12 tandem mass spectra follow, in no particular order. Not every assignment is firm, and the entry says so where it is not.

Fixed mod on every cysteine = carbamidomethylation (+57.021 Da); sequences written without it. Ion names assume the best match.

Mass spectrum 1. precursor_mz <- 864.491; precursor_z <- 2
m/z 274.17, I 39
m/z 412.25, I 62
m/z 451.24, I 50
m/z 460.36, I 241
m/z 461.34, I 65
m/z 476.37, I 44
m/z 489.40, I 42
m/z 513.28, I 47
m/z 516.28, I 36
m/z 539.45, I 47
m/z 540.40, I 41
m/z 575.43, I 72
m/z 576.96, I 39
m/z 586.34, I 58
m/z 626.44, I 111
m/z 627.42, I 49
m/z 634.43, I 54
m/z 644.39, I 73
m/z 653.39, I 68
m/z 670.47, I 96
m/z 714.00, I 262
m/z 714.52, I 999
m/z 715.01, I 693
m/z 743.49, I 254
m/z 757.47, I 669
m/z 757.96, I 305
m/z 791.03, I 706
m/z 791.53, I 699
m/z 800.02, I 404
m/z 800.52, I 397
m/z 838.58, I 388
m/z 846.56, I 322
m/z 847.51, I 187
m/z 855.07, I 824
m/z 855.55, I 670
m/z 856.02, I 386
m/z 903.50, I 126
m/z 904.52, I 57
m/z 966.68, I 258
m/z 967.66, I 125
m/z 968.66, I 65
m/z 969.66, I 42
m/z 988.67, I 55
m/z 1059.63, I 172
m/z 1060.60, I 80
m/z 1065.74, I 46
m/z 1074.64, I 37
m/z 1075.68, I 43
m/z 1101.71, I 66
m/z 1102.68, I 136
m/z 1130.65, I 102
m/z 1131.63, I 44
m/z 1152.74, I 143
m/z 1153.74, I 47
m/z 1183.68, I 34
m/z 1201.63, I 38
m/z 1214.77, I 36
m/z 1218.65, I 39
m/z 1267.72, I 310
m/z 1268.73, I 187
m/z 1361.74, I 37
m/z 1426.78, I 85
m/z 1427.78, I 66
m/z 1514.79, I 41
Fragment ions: 460.36 (y(4)) | 461.34 (y(4) isotope) | 513.28 (b(5)) | 575.43 (y(5)) | 626.44 (b(6)) | 627.42 (b(6) isotope) | 634.43 (b(12)²⁺) | 714.52 (y(13)²⁺) | 743.49 (y(7)-H2O) | 791.03 (b(15)²⁺) | 838.58 (b(8)) | 855.07 (prec-H2O²⁺) | 966.68 (b(9)) | 967.66 (b(9) isotope) | 988.67 (y(9)) | 1101.71 (y(10)) | 1152.74 (b(11)) | 1153.74 (b(11) isotope) | 1214.77 (y(11)) | 1267.72 (b(12)) | 1268.73 (b(12) isotope)
Assignment: SPDGRLLVKGEDTLVK via the M+1 peak - 99%
Calculated mass: 1725.9625 Da; Measured neutral mass: 1726.967 Da (M+1 peak)

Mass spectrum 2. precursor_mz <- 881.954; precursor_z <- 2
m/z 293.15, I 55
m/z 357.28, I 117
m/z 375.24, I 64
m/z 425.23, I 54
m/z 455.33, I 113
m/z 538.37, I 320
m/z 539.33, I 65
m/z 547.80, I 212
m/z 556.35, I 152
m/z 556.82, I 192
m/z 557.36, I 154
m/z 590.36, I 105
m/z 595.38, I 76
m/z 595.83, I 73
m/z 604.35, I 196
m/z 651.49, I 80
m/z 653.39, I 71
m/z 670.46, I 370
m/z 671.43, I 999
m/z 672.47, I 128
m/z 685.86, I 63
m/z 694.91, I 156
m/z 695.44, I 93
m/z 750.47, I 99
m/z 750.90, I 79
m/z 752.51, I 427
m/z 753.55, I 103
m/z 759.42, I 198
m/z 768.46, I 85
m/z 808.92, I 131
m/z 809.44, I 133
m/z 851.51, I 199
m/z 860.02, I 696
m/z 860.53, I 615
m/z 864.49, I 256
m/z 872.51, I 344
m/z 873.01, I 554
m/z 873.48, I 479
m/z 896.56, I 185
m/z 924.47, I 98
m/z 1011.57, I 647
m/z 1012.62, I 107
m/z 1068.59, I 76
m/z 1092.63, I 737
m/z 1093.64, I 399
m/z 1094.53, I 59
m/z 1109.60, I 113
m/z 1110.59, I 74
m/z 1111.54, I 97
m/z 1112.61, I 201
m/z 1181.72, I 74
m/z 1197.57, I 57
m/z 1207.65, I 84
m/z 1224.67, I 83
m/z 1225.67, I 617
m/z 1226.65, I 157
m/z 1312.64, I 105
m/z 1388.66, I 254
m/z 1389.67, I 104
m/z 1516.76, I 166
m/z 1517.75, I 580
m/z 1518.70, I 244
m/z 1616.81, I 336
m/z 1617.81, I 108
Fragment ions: 357.28 (y(3)-H2O) | 375.24 (y(3)) | 425.23 (y(7)-H2O²⁺) | 455.33 (b(4)) | 538.37 (y(4)) | 556.35 (b(5)) | 556.82 (b(10)²⁺) | 595.38 (y(10)-H2O²⁺) | 604.35 (y(10)²⁺ or b(11)-H2O²⁺) | 651.49 (y(5)) | 653.39 (b(6)-NH3) | 670.46 (b(6)) | 694.91 (b(12)²⁺) | 750.47 (b(7)-NH3) | 752.51 (y(6)) | 753.55 (y(6) isotope) | 759.42 (b(13)²⁺) | 873.01 (prec-H2O²⁺) | 896.56 (b(8)) | 1011.57 (b(9)) | 1012.62 (b(9) isotope) | 1093.64 (y(9)) | 1112.61 (b(10)) | 1207.65 (y(10)) | 1225.67 (b(11)) | 1226.65 (b(11) isotope) | 1388.66 (b(12)) | 1389.67 (b(12) isotope) | 1517.75 (b(13)) | 1518.70 (b(13) isotope) | 1616.81 (b(14)) | 1617.81 (b(14) isotope)
Assignment: RQAVTNPEN(+0.98)TIYEVK - 95%
Calculated mass: 1761.8897 Da; Protein's organism: Acidithiobacillus caldus; Measured neutral mass: 1761.893 Da

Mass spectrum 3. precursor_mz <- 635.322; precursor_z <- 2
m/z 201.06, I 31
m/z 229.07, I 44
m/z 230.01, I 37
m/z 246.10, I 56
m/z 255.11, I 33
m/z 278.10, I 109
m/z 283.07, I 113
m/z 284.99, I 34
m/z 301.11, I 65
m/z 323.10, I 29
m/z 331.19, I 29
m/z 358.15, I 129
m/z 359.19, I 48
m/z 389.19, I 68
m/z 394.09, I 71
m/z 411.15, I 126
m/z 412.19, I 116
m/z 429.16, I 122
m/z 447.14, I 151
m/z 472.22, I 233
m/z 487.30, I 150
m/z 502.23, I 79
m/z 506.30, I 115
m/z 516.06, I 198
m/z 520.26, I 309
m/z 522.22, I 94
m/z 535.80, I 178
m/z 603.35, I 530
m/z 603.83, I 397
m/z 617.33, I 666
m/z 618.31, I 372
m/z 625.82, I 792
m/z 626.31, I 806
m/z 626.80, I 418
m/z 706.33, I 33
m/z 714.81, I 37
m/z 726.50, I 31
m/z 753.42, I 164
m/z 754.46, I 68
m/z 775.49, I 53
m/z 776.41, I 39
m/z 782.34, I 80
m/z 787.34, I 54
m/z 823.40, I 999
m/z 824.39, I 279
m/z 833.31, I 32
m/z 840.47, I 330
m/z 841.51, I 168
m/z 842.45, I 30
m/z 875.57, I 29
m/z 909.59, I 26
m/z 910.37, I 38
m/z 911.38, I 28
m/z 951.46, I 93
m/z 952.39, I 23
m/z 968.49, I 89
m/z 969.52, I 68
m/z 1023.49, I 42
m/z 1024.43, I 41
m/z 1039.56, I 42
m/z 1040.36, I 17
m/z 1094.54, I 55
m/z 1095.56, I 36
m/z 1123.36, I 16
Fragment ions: 229.07 (y(2)-NH3) | 246.10 (y(2)) | 283.07 (b(4)-H2O) | 301.11 (b(4)) | 411.15 (b(5)-H2O) | 429.16 (b(5)) | 487.30 (y(5)) | 520.26 (y(10)²⁺) | 625.82 (prec-H2O²⁺) | 753.42 (y(7)) | 754.46 (y(7) isotope) | 782.34 (b(8)) | 823.40 (y(8)-NH3) | 824.39 (y(8)-NH3 isotope) | 840.47 (y(8)) | 841.51 (y(8) isotope) | 910.37 (b(10)) | 911.38 (b(10) isotope) | 951.46 (y(9)-NH3) | 952.39 (y(9)-NH3 isotope) | 968.49 (y(9)) | 969.52 (y(9) isotope) | 1023.49 (b(11)) | 1039.56 (y(10)) | 1040.36 (y(10) isotope) | 1094.54 (b(12)) | 1095.56 (b(12) isotope)
Assignment: GATAQSHEGALAR via the M+1 peak - 99%
Calculated mass: 1267.6269 Da; Measured neutral mass: 1268.629 Da (M+1 peak)

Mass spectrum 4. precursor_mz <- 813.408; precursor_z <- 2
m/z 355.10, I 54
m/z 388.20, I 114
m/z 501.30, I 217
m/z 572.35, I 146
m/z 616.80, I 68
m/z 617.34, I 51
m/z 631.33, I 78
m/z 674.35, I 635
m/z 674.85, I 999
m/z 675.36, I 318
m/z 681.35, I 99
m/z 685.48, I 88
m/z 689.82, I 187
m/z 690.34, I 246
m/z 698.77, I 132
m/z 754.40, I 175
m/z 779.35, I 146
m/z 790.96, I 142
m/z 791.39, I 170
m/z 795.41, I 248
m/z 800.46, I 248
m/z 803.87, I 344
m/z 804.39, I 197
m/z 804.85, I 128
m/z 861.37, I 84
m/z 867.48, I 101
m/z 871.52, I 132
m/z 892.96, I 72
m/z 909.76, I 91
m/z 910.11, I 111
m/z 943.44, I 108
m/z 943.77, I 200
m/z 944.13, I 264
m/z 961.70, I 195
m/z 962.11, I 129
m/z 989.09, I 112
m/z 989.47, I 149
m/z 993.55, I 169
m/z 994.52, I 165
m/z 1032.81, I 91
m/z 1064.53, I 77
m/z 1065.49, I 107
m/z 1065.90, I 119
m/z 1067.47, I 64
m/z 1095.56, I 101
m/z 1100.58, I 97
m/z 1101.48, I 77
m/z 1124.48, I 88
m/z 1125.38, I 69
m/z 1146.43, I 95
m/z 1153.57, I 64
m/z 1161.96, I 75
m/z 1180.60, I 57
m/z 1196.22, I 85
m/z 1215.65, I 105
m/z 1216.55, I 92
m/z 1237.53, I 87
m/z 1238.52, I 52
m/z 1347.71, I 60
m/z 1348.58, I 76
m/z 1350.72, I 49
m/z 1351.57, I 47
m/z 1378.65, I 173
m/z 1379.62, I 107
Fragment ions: 388.20 (y(3)) | 501.30 (y(4)) | 572.35 (y(5)) | 685.48 (y(6)) | 690.34 (y(12)²⁺) | 800.46 (y(7)) | 804.39 (prec-H2O²⁺) | 871.52 (y(8))
Assignment: VFYDN(+0.98)DADLALIQK - 60% or VFYDNDADLALIQK via the M+1 peak - 30%
The 1 Da shift has two readings: isotope or deamidation.
Protein's organism: Acidithiobacillus caldus; Measured neutral mass: 1624.801 Da

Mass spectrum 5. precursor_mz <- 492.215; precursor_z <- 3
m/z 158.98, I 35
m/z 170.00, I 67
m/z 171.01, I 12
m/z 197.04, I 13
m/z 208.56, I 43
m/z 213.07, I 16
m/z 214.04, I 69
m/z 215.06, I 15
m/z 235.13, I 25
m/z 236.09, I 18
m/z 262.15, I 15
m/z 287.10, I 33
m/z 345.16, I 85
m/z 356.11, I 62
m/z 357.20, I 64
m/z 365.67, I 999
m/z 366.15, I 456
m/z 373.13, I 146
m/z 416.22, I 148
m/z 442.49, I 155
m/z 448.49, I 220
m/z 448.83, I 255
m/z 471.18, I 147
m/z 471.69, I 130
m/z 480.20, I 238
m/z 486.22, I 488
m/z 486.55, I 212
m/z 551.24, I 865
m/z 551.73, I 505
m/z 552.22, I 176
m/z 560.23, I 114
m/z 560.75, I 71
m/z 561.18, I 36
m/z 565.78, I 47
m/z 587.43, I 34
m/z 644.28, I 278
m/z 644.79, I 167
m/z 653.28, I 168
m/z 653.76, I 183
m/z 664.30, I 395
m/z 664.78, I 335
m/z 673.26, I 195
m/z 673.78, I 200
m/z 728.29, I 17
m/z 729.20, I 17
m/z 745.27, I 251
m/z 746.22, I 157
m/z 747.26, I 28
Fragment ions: no ion series assigned
Assignment: unassigned
Measured neutral mass: 1473.623 Da

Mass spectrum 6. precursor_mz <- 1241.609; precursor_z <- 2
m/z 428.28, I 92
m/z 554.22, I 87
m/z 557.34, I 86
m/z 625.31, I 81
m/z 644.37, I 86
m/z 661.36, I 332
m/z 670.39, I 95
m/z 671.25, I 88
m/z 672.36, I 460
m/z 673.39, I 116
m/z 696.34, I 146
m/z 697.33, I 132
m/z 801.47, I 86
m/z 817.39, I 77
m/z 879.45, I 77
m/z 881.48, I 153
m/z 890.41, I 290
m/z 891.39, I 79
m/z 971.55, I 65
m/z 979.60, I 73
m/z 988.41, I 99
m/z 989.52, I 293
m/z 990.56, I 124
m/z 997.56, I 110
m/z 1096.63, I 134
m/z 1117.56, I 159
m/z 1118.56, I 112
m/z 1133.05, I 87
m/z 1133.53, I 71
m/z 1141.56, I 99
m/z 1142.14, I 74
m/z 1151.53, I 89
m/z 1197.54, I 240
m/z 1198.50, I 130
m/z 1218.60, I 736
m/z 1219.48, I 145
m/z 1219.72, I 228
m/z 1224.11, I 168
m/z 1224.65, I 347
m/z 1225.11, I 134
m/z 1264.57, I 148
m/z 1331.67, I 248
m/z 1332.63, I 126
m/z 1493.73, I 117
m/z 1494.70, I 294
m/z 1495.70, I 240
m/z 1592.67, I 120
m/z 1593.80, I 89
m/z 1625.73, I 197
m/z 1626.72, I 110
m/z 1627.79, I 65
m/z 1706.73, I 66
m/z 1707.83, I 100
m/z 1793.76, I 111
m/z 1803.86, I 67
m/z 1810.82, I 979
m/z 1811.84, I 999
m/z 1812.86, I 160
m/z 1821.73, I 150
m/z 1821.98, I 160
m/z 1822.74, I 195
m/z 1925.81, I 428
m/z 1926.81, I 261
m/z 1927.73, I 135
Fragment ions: 428.28 (b(4)) | 557.34 (b(5)) | 644.37 (a(6)) | 661.36 (y(6)) | 672.36 (b(6)) | 673.39 (b(6) isotope) | 890.41 (y(8)) | 891.39 (y(8) isotope) | 988.41 (b(9)) | 989.52 (y(9)) | 990.56 (y(9) isotope) | 1117.56 (y(10)) | 1118.56 (y(10) isotope) | 1133.53 (b(10)-H2O) | 1141.56 (y(20)²⁺) | 1151.53 (b(10)) | 1218.60 (y(11)) | 1219.48 (y(11) isotope) | 1264.57 (b(11)) | 1331.67 (y(12)) | 1332.63 (y(12) isotope) | 1493.73 (b(13)) | 1494.70 (y(13)) | 1495.70 (y(13) isotope) | 1592.67 (b(14)) | 1593.80 (b(14) isotope) | 1625.73 (y(14)) | 1626.72 (y(14) isotope) | 1706.73 (b(15)) | 1803.86 (b(16)-H2O) | 1810.82 (y(16)) | 1811.84 (y(16) isotope) | 1821.98 (b(16)) | 1925.81 (y(17)) | 1926.81 (y(17) isotope)
Assignment: VTKVEN(+0.98)GQMYITQVNDQGETVK - 90% or VTKVENGQ(+0.98)MYITQVNDQGETVK - 10%
Too few site-determining ions to place the modification firmly.
Calculated mass: 2481.2057 Da; Protein's organism: Acidithiobacillus caldus; Measured neutral mass: 2481.203 Da

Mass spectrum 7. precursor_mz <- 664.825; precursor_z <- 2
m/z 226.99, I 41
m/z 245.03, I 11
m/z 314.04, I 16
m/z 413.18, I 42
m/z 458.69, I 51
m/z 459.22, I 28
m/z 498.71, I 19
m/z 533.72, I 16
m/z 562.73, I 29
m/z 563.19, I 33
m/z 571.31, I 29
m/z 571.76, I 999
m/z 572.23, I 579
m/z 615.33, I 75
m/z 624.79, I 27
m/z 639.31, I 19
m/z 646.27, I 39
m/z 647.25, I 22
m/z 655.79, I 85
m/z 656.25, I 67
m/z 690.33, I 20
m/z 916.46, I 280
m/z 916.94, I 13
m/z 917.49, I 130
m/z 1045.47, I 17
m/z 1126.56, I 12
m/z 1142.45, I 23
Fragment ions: 413.18 (b(4)) | 458.69 (y(9)²⁺) | 562.73 (y(11)-H2O²⁺) | 571.76 (y(11)²⁺) | 639.31 (b(6)) | 655.79 (prec-H2O²⁺) | 690.33 (y(7)) | 916.46 (y(9)) | 1045.47 (y(10)) | 1142.45 (y(11))
Assignment: VSPQ(+0.98)PEGTNAATR - 90%
Calculated mass: 1327.6368 Da; Protein's organism: Acidithiobacillus caldus; Measured neutral mass: 1327.635 Da

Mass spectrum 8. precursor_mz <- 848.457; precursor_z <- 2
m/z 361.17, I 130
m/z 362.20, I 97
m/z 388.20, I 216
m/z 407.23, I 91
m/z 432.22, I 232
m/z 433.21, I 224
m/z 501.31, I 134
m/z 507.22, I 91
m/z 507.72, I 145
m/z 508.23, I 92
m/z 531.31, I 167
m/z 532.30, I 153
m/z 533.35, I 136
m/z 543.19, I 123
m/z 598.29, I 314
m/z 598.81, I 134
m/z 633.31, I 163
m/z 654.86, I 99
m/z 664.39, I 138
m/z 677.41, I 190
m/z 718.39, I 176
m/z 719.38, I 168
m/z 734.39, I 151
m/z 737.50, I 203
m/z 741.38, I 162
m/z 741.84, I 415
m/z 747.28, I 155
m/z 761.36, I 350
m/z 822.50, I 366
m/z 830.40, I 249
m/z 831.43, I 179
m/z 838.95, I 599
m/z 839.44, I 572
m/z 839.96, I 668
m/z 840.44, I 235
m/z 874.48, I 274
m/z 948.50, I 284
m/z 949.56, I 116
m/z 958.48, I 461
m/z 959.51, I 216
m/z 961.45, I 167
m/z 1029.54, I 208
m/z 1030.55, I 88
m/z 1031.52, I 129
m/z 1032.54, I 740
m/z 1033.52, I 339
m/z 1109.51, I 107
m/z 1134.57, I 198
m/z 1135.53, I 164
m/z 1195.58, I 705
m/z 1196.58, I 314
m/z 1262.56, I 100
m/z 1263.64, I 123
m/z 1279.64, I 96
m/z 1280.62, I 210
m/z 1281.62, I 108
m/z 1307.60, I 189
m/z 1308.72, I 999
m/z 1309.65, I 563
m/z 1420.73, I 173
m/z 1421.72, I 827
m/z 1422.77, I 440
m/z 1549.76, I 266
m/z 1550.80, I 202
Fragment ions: 388.20 (y(3)) | 407.23 (b(3)) | 501.31 (y(4)) | 598.29 (b(10)²⁺) | 633.31 (b(5)) | 654.86 (b(11)²⁺) | 664.39 (y(5)) | 718.39 (y(6)-NH3) | 761.36 (b(6)) | 822.50 (y(7)) | 839.44 (prec-H2O²⁺) | 874.48 (b(7)) | 961.45 (b(8)) | 1032.54 (b(9)) | 1033.52 (b(9) isotope) | 1195.58 (b(10)) | 1196.58 (b(10) isotope) | 1280.62 (a(11)) | 1308.72 (b(11)) | 1309.65 (b(11) isotope) | 1421.72 (b(12)) | 1422.77 (b(12) isotope) | 1549.76 (b(13)) | 1550.80 (b(13) isotope)
Assignment: RYSPQ(+0.98)QISAYILQK - 90% or RYSPQQ(+0.98)ISAYILQK - 5%
Too few site-determining ions to place the modification firmly.
Calculated mass: 1694.8992 Da; Protein's organism: Acidithiobacillus caldus; Measured neutral mass: 1694.899 Da

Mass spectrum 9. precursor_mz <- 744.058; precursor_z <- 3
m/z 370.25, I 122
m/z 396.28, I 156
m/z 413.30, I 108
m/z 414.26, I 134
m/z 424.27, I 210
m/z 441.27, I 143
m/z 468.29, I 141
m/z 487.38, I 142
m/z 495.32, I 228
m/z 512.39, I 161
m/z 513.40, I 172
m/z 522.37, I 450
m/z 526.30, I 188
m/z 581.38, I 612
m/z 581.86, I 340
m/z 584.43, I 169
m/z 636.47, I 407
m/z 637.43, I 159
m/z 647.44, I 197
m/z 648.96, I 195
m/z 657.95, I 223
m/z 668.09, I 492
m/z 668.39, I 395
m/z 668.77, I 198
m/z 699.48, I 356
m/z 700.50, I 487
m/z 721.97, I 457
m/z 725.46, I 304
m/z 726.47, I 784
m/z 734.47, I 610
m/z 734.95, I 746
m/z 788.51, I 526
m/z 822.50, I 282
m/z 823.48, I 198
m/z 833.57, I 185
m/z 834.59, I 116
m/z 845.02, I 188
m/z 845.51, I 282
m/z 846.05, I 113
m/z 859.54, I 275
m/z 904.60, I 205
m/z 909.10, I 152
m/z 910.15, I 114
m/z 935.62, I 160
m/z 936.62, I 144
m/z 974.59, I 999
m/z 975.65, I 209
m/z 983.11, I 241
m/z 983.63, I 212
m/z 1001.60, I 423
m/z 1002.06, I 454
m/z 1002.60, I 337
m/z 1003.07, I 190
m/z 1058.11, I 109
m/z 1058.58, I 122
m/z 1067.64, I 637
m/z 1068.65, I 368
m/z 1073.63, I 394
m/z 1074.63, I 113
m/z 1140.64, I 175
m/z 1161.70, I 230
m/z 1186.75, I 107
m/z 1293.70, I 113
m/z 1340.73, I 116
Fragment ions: 468.29 (y(8)²⁺) | 512.39 (a(5)) | 522.37 (y(4)) | 581.38 (y(10)²⁺) | 636.47 (y(5)) | 637.43 (y(5) isotope) | 647.44 (b(12)²⁺) | 668.09 (y(18)³⁺) | 734.47 (b(7)) | 822.50 (y(7)) | 833.57 (b(8)) | 834.59 (b(8) isotope) | 845.02 (y(15)²⁺ or b(16)-H2O²⁺) | 904.60 (b(9)) | 909.10 (y(16)²⁺) | 935.62 (y(8)) | 1001.60 (y(18)²⁺) | 1058.11 (y(19)²⁺) | 1067.64 (b(10)) | 1068.65 (b(10) isotope) | 1161.70 (y(10)) | 1293.70 (b(12))
Assignment: ILGQQGHVAYPELADNPIHR via the M+2 peak - 99%
Calculated mass: 2227.1498 Da; Protein's organism: Acidithiobacillus caldus; Measured neutral mass: 2229.152 Da (M+2 peak)

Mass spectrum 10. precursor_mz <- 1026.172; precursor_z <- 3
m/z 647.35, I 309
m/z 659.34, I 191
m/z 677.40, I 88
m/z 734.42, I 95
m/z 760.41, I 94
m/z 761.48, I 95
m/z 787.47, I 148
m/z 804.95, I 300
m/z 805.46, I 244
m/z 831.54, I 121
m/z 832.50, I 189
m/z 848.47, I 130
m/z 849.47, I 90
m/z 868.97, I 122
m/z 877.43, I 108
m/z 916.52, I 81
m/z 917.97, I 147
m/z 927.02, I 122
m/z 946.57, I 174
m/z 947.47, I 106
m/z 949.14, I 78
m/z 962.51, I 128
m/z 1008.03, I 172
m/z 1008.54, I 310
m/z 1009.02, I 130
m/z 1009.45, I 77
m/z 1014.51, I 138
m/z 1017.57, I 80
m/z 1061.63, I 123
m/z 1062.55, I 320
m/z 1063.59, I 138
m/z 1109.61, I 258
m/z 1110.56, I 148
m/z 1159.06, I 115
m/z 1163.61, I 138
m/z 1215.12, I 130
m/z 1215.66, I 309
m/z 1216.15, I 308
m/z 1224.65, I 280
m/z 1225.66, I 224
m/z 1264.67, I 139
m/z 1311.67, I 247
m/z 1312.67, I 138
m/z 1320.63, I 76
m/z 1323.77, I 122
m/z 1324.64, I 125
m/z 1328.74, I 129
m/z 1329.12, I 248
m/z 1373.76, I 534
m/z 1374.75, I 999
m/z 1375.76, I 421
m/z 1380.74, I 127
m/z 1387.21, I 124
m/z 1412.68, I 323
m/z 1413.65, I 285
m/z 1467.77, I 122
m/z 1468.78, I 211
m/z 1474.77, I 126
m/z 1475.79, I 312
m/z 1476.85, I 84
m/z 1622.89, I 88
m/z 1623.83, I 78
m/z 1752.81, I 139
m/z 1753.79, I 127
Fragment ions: no ion series assigned
Assignment: unidentified
Measured neutral mass: 3075.494 Da

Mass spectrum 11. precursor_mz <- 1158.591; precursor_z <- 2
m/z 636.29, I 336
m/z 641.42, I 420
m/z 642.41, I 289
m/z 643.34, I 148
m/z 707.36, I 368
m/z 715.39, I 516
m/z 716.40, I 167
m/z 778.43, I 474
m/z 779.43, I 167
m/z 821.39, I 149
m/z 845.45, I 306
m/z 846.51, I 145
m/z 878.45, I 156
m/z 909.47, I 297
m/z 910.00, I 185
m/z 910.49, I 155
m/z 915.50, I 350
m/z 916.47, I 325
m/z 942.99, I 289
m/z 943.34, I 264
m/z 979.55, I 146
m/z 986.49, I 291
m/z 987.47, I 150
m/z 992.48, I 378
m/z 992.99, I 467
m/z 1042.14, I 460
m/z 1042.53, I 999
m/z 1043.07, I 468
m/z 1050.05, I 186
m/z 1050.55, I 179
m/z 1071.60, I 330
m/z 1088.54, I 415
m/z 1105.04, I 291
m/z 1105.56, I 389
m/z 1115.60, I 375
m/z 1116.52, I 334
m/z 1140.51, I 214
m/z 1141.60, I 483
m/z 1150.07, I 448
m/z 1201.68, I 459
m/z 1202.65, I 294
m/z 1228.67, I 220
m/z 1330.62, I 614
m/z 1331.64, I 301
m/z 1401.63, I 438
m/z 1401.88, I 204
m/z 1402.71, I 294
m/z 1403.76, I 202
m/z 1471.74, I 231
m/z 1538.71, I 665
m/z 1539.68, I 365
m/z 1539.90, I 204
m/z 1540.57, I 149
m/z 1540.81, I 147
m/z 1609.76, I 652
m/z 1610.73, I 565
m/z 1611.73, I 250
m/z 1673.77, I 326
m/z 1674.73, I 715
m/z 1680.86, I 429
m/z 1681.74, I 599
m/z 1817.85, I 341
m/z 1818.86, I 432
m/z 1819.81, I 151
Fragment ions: 636.29 (b(6)) | 707.36 (b(7)) | 778.43 (b(8)) | 779.43 (b(8) isotope) | 845.45 (y(9)) | 846.51 (y(9) isotope) | 878.45 (b(17)²⁺) | 909.47 (y(18)²⁺) | 915.50 (b(9)) | 942.99 (b(18)²⁺) | 986.49 (b(10)) | 987.47 (b(10) isotope) | 992.48 (b(19)²⁺) | 1042.14 (b(20)²⁺) | 1088.54 (y(11)) | 1115.60 (b(11)) | 1116.52 (b(11) isotope) | 1201.68 (y(12)) | 1202.65 (y(12) isotope) | 1228.67 (b(12)) | 1330.62 (y(13)) | 1331.64 (y(13) isotope) | 1401.63 (y(14)) | 1471.74 (b(14)) | 1538.71 (y(15)) | 1539.68 (y(15) isotope) | 1609.76 (y(16)) | 1610.73 (y(16) isotope) | 1680.86 (y(17)) | 1817.85 (y(18)) | 1818.86 (y(18) isotope)
Assignment: ISQAVHAAHAEINEAGREVVGSA - 99%
Calculated mass: 2315.1618 Da; Protein's organism: Gallus gallus; Measured neutral mass: 2315.167 Da

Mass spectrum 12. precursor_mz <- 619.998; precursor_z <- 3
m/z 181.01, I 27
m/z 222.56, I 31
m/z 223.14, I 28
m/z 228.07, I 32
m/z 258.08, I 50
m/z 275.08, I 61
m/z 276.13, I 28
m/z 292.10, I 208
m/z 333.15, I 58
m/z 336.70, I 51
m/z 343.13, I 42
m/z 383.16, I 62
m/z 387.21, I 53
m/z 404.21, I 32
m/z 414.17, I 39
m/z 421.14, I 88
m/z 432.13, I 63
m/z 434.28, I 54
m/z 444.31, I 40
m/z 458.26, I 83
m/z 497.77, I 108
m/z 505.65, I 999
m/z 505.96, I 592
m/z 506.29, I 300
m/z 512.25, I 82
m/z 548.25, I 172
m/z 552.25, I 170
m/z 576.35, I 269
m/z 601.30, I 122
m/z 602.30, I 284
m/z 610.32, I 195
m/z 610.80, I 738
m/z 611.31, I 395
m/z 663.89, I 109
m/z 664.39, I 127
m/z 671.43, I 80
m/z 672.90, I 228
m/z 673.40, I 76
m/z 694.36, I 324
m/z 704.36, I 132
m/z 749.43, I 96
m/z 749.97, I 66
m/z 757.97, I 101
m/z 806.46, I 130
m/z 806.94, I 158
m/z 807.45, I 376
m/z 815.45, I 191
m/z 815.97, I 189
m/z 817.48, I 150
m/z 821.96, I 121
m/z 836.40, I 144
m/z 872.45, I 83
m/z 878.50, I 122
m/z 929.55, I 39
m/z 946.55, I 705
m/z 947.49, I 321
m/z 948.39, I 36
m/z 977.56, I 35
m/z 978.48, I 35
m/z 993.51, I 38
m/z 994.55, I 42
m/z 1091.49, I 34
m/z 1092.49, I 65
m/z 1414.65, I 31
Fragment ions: 222.56 (y(3)²⁺) | 228.07 (b(2)) | 336.70 (y(5)²⁺) | 343.13 (b(3)) | 383.16 (b(4)-NH3) | 444.31 (y(3)) | 458.26 (y(7)²⁺) | 505.65 (y(13)³⁺) | 663.89 (y(11)-H2O²⁺) | 672.90 (y(11)²⁺) | 757.97 (y(13)²⁺) | 806.46 (y(14)-H2O²⁺) | 815.45 (y(14)²⁺) | 872.45 (y(15)²⁺)
Assignment: LNDGIAMARNELDRLR via the M+1 peak - 75%
Measured neutral mass: 1856.972 Da (M+1 peak)

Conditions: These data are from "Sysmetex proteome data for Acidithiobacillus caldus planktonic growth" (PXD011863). Source species: Acidithiobacillus caldus. The proteins had been digested by trypsin. These spectra were measured on LTQ Orbitrap Elite. Fragments were measured at unit resolution, so match them within 0.5 m/z.